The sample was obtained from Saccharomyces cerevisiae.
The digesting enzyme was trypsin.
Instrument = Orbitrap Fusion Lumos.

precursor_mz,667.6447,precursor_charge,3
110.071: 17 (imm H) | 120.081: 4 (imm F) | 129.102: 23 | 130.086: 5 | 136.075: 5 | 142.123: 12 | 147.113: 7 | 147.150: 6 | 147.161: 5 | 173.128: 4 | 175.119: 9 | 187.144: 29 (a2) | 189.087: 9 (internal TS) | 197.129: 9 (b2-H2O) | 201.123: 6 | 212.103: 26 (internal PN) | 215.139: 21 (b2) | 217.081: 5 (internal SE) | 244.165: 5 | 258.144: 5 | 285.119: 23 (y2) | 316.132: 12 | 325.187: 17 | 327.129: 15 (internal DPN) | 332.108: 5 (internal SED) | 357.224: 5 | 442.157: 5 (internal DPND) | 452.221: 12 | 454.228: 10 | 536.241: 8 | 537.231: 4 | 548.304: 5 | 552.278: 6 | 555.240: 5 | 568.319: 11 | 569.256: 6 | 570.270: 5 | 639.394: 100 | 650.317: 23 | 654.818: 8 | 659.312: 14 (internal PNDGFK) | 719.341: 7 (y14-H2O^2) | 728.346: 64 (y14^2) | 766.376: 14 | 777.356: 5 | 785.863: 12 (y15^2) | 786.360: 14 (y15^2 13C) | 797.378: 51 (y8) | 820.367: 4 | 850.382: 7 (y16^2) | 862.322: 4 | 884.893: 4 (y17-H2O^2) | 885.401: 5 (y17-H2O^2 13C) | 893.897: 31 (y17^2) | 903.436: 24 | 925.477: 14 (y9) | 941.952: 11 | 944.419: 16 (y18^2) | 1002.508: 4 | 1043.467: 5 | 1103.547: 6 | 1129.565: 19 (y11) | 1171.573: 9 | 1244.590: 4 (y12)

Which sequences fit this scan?
ITSEDPNDGFKPSGGTLHE [0.99]

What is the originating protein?
Acetyl-CoA carboxylase (ACC1, Q00955), residues 459 to 477.

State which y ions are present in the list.
y2, y8, y9, y11, y12, y14, y15, y16, y17 and y18.

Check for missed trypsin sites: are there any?
Missed sites: 0.